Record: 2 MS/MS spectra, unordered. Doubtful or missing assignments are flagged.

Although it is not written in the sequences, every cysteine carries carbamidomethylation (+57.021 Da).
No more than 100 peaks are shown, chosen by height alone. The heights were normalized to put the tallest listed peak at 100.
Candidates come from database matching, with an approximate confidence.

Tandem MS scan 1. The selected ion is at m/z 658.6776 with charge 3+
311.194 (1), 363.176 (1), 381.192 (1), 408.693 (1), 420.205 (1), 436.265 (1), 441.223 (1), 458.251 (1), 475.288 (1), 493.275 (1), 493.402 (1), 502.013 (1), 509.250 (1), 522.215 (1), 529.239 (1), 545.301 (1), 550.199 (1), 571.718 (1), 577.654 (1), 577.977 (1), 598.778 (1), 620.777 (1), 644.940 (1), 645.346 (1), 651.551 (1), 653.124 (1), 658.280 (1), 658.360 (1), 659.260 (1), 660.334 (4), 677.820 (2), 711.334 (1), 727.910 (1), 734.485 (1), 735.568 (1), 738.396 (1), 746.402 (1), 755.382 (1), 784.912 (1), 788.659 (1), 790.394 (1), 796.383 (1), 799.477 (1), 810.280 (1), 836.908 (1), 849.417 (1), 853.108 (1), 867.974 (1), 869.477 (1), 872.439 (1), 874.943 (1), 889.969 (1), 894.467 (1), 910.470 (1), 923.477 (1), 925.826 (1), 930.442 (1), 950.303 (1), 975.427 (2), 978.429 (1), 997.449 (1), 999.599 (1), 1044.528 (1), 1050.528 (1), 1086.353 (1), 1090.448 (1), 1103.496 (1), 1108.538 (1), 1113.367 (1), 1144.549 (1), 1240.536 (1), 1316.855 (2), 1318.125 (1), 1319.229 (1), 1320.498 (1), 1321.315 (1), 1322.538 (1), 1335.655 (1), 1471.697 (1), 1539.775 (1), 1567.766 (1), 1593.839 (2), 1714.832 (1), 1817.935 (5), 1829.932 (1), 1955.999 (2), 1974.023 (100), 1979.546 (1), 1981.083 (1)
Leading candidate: GVSHGQFFDQHLK(+86.04)FIK
ID confidence: 35%
Precursor neutral mass: 1973.011 Da
Annotation:
mz,ion
734.485,y5
999.599,y7
1593.839,y12
1817.935,y14
381.192,b4
975.427,b9
1103.496,b10
620.777,b11++
1567.766,b13
1714.832,b14
363.176,b4-H2O
1539.775,a13
1974.023,precursor

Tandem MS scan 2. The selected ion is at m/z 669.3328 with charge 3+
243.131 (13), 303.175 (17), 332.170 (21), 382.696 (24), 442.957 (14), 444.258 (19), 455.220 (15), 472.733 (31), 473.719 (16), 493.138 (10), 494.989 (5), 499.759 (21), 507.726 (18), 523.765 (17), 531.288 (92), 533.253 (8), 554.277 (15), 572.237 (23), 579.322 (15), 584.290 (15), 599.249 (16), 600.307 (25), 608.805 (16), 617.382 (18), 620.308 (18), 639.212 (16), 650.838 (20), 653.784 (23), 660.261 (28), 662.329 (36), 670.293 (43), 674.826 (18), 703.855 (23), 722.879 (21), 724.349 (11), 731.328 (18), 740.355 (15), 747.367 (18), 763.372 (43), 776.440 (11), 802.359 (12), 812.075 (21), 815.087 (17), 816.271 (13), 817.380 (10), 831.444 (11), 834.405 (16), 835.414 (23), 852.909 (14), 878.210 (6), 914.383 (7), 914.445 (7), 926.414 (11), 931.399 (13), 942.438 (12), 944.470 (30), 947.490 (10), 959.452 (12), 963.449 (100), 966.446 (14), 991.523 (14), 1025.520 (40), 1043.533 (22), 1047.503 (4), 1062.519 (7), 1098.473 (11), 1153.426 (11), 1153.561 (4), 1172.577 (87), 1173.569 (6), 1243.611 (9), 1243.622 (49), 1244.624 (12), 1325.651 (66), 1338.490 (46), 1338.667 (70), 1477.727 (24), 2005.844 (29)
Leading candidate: SK(+86.04)EEQQKVEATMVEQR
ID confidence: 65%
Could also be: SKEEQQK(+86.04)VEATMVEQR 25%
Precursor neutral mass: 2004.977 Da
Annotation (top candidate):
mz,ion
303.175,y2
531.288,y4
662.329,y5
763.372,y6
834.405,y7
963.449,y8
1062.519,y9
852.909,y14++
944.470,b7
472.733,b7++
1043.533,b8
1172.577,b9
1243.622,b10
817.380,y7-NH3
473.719,y8-NH3++
650.838,y11-H2O++
1025.520,b8-H2O
1244.624,b10 M+1

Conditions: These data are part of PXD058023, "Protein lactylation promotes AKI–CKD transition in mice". Sample species: Mus musculus. enzyme=trypsin. Instrument: timsTOF Pro. Fragment m/z values are singly charged equivalents where a charge could be assigned, and as recorded otherwise.